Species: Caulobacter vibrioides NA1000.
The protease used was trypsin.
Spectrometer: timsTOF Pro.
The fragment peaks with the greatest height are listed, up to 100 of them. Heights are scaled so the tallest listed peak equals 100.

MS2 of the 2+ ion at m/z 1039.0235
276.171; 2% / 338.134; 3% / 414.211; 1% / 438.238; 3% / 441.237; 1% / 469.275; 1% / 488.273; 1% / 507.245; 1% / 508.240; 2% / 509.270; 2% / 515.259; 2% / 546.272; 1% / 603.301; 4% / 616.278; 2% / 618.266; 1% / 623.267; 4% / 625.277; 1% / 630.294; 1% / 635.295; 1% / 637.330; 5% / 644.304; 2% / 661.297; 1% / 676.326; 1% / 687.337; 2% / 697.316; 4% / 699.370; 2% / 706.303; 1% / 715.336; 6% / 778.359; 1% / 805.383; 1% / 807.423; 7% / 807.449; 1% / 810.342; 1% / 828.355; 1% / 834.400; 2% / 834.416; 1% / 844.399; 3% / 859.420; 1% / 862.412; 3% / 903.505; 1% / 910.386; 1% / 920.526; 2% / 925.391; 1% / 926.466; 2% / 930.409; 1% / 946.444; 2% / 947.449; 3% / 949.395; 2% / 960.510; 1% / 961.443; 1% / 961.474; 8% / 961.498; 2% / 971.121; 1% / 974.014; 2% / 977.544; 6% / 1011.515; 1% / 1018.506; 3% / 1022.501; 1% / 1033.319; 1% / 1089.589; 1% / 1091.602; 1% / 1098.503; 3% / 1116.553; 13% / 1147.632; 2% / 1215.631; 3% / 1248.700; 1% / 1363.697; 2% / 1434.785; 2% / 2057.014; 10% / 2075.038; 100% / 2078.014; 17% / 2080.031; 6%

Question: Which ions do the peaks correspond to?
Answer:
546.27 → y(4)
603.30 → y(5)
946.44 → y(8)
1116.55 → y(10)
1215.63 → y(11)
414.21 → b(4)
515.26 → b(5)
644.30 → b(6)
715.34 → b(7)
862.41 → b(8)
961.47 → b(9)
1018.51 → b(10)
844.40 → b(8)-H2O
834.42 → a(8)

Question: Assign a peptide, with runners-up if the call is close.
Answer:
#1 GVAWTEAFVGLNQTGWGQR	highly likely, 90%
Likely co-fragmented peptide: EPELGDWTGLGLAVQAYQK (2+), giving y(4) 509.27, y(5) 637.33, y(9) 977.54, b(10) 1098.50, y(12) 1248.70